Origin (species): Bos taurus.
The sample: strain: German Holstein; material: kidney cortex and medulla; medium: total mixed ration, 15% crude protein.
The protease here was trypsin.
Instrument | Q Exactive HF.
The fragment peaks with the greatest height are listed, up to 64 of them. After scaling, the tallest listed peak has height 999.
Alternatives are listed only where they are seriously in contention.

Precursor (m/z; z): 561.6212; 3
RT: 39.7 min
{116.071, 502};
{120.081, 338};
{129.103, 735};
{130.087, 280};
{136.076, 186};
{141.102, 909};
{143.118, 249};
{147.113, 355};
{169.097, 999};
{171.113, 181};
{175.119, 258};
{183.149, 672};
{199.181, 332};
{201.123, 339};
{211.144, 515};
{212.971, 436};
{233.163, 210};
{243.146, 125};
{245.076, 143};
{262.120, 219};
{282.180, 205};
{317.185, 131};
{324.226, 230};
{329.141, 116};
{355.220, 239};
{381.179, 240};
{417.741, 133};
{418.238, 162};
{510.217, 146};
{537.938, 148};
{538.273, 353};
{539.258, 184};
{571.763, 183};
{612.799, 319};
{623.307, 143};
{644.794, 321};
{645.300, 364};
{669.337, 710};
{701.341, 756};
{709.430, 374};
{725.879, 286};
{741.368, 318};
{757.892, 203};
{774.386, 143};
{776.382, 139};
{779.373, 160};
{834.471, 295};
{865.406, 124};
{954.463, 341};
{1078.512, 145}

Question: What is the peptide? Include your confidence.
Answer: APILFNKEM[+15.9949]IESM[+15.9949]K
Estimated confidence: high, 99%
Close rivals: n/a

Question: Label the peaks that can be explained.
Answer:
| m/z | ion |
|---|---|
| 120.081 | imm F |
| 129.103 | y1-H2O |
| 130.087 | y1-NH3 |
| 141.102 | a2 |
| 147.113 | y1 |
| 169.097 | b2 |
| 282.180 | b3 |
| 324.226 | int PIL |
| 381.179 | y3 |
| 510.217 | y4 |
| 537.938 | y13^3+ |
| 612.799 | y10-CH4SO^2+ |
| 623.307 | y5 |
| 644.794 | y10^2+ |
| 645.300 | y10^2+ isotope |
| 669.337 | y11-CH4SO^2+ |
| 701.341 | y11^2+ |
| 725.879 | y12-CH4SO^2+ |
| 757.892 | y12^2+ |